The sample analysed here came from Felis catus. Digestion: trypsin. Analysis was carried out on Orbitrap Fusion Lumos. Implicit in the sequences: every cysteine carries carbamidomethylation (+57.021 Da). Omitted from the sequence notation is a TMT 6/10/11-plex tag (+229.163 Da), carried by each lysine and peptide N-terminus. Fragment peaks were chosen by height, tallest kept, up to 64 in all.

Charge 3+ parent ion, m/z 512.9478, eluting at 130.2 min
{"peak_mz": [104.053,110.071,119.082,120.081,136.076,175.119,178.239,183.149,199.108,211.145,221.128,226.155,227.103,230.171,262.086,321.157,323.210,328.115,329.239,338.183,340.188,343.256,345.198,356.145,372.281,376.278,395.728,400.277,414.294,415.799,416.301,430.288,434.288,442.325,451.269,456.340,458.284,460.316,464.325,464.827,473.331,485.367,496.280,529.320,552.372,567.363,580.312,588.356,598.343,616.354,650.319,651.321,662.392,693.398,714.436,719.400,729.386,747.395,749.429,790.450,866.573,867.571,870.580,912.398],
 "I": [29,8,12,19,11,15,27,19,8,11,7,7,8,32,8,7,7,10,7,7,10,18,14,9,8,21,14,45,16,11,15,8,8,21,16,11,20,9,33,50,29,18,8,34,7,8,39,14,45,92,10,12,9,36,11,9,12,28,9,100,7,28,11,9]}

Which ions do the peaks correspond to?
104.053 (immonium M) | 136.076 (immonium Y) | 175.119 (y1) | 183.149 (int PL-CO) | 211.145 (int PL) | 230.171 (tag ion) | 321.157 (y2-NH3) | 338.183 (y2) | 340.188 (int PLE) | 345.198 (b1) | 395.728 (y6(2+)) | 430.288 (a2) | 451.269 (y3) | 458.284 (b2) | 529.320 (b3) | 580.312 (y4) | 588.356 (a4) | 598.343 (b4-H2O) | 616.354 (b4) | 693.398 (y5) | 719.400 (a5) | 729.386 (b5-H2O) | 747.395 (b5) | 790.450 (y6)

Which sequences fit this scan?
DIASMPLELYR
ID confidence: 0.99

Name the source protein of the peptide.
VWFA domain-containing protein (COL6A2, A0ABI8AFK9), residues 208 to 218.

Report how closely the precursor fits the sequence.
m/z calculated: 512.9480. Resulting error: -0.3 ppm.